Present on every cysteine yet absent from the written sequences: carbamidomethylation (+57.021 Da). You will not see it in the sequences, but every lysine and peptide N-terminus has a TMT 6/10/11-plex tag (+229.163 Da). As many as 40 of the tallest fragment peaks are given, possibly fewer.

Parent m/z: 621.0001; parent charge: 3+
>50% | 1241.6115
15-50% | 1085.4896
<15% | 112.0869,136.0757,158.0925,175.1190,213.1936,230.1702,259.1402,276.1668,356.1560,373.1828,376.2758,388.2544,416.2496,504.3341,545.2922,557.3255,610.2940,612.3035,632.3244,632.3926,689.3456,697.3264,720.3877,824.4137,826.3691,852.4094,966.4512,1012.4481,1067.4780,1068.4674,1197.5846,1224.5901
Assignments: [(376.28, "y1"), (504.33, "y2"), (632.39, "y3"), (557.33, "b4"), (720.39, "b5"), (136.08, "immonium Y"), (230.17, "intact tag")]
Best match: AAGQYSTSYAQQK [90%]
Modifications: only the fixed ones
Formula: C76[13C]8H131N19[15N]2O26
Share of listed intensity explained: 13%
Backbone bonds with an ion: 5 of 12

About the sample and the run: Material from Homo sapiens was analysed. Recorded for this sample: material: esophageal biopsy; multiplexed: Barrett's esophagus, paired adjacent normal and non-Barrett's control biopsies. Cleavage enzyme: trypsin. Instrument | Q Exactive HF-X. These are deconvoluted peaks, so an ion of higher charge, the precursor included, can appear at its 1+ m/z.